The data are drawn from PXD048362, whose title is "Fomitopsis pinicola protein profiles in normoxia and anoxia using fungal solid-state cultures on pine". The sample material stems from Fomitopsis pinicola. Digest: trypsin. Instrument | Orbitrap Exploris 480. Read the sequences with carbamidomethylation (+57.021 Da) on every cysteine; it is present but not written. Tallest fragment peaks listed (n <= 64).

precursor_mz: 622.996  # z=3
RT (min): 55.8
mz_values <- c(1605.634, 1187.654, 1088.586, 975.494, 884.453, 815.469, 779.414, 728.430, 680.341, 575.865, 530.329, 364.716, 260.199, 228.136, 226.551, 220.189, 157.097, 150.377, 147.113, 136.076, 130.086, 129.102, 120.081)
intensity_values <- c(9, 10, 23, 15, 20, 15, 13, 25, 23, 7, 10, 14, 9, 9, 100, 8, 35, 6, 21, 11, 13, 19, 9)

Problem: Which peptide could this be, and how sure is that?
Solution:
1) VGADLSHVICSPTAAGAIK, 0.99

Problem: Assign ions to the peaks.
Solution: 157.097 b2, 728.430 y8, 1088.586 y11, 680.341 b7, 147.113 y1, 884.453 y18 2+, 129.102 a2, 815.469 y9, 975.494 y10, 364.716 y8 2+, 130.086 y1-NH3, 779.414 b8, 530.329 y6, 1187.654 y12, 260.199 y2, 228.136 b3

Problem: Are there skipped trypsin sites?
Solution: Missed sites: 0.

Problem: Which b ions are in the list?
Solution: b2, b3, b7 and b8.

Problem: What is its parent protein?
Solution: ATP-dependent (S)-NAD(P)H-hydrate dehydratase (FOMPIDRAFT_1143035, S8FP36, Fomitopsis schrenkii), residues 53 to 71.